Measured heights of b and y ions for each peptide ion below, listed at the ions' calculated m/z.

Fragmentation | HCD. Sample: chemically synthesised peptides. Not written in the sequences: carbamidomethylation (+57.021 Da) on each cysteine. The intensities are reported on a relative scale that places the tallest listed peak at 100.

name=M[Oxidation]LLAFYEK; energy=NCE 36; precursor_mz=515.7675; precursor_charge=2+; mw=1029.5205
        peak    ProductMz Relative (%)          ion
           1      147.113           66           y1
           2      261.127           65           b2
           3      276.155           61           y2
           4      374.211           42           b3
           5      439.219          100           y3
           6      445.248            1           b4
           7      586.287           64           y4
           8      657.324           92           y5
           9      770.408           74           y6
          10      883.492           13           y7

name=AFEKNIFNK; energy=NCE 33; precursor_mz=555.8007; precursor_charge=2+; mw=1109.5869
        peak    ProductMz Relative (%)          ion
           1      147.113           95           y1
           2      219.113           89           b2
           3      261.156          100           y2
           4      348.155           16           b3
           5      382.227           18         y6^2
           6      408.224           68           y3
           7      446.748           22         y7^2
           8      520.282           63         y8^2
           9      521.308           28           y4
          10      590.293           57           b5
          11      635.351           81           y5
          12      703.377           57           b6
          13      763.446           84           y6
          14      850.446           29           b7
          15      892.489          100           y7
          16     1039.557           14           y8

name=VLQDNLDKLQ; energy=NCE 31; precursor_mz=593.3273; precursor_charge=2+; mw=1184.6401
        peak    ProductMz Relative (%)          ion
           1      147.076           70           y1
           2      213.160           55           b2
           3      260.160           29           y2
           4      388.255           47           y3
           5      503.282           81           y4
           6      616.366           42           y5
           7      730.409           32           y6
           8      845.436          100           y7
           9      973.495           60           y8
          10     1086.579           28           y9

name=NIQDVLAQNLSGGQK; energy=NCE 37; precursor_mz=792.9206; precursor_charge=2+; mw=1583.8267
        peak    ProductMz Relative (%)          ion
           1      147.113           12           y1
           2      228.134           71           b2
           3      275.171            7           y2
           4      332.193           24           y3
           5      356.193           33           b3
           6      389.214           63           y4
           7      471.220           52           b4
           8      476.246          100           y5
           9      570.288           14           b5
          10      589.330           41           y6
          11      683.372            3           b6
          12      703.373           57           y7
          13      754.409            4           b7
          14      831.432           36           y8
          15      882.468            2           b8
          16      902.469           97           y9
          17     1015.553           70          y10
          18     1114.621           19          y11
          19     1229.648           25          y12
          20     1357.707            8          y13

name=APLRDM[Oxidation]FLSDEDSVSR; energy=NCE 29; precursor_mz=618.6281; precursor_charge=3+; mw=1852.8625
        peak    ProductMz Relative (%)          ion
           1      169.097            6           b2
           2      175.119           13           y1
           3      262.151            8           y2
           4      350.676            9         b6^2
           5      361.219            5           y3
           6      404.178            1         y7^2
           7      424.210           18         b7^2
           8      438.282            2           b4
           9      447.694            2         y8^2
          10      448.251           27           y4
          11      480.752            7         b8^2
          12      504.236            2         y9^2
          13      524.268            5         b9^2
          14      553.309            2           b5
          15      563.278           33           y5
          16      581.782            7        b10^2
          17      692.321           27           y6
          18      700.345           13           b6
          19      747.332            1        b13^2
          20      786.852            2        y13^2
          21      807.348           36           y7
          22      843.394           14        y14^2
          23      847.413           38           b7
          24      891.920            8        y15^2
          25      894.380          100           y8
          26      960.497           12           b8
          27     1007.464            8           y9
          28     1047.529            4           b9
          29     1154.532            1          y10
          30     1162.556            2          b10

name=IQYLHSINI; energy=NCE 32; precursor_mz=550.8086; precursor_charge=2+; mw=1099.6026
        peak    ProductMz Relative (%)          ion
           1      132.102           52           y1
           2      242.150          100           b2
           3      246.145           40           y2
           4      371.698            7         b6^2
           5      405.213           27           b3
           6      485.261           13         b8^2
           7      583.320           64           y5
           8      655.356           22           b5
           9      696.404           18           y6
          10      742.388           40           b6
          11      855.472           14           b7
          12      859.467           80           y7
          13      969.515           38           b8
          14      987.526           18           y8

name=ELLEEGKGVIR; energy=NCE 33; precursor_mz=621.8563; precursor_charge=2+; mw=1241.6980
        peak    ProductMz Relative (%)          ion
           1      175.119           20           y1
           2      243.134          100           b2
           3      288.203            8           y2
           4      315.208            3         y6^2
           5      356.218           14           b3
           6      379.730           11         y7^2
           7      387.271            4           y3
           8      485.261            6           b4
           9      500.793           76         y9^2
          10      557.335           21        y10^2
          11      572.388           12           y5
          12      614.303            2           b5
          13      629.409           79           y6
          14      758.452           78           y7
          15      887.495           89           y8
          16      955.509            2           b9
          17     1000.579           55           y9
          18     1068.594            1          b10